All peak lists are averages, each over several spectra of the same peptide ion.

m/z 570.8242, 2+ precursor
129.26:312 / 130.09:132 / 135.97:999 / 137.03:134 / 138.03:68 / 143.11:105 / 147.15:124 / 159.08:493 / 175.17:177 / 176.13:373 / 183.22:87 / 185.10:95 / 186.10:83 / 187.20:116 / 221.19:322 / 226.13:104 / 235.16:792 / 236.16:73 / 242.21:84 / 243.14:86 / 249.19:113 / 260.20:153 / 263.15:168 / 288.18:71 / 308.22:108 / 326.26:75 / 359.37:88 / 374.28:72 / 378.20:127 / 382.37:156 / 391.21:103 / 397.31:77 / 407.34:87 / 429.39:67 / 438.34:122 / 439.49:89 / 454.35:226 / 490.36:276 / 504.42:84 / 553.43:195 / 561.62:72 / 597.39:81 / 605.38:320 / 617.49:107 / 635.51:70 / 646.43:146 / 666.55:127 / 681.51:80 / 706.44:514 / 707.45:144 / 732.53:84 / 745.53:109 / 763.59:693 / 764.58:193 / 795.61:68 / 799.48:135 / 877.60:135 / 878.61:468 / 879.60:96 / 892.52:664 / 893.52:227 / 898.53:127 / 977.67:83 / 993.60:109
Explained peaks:
y1	147.15
y2	260.20
y3	397.31
y4	454.35
y5	553.43
y6	666.55
y7	763.59
y7^2+	382.37
y8	878.61
y9	977.67
b2	263.15
b3	378.20
y1-H2O	129.26
y2-H2O	242.21
a2	235.16
y7 isotope	764.58
y8 isotope	879.60
Ranked matches:
  YVDPLVGHLK: very high
Formula: C54H85N13O14; Calculated mass: 1139.6339 Da; Share of listed intensity explained: 34%

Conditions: The origin of the sample is Zea mays. Fragmentation was carried out by HCD. Fragments were measured at unit resolution, so match them within 0.5 m/z.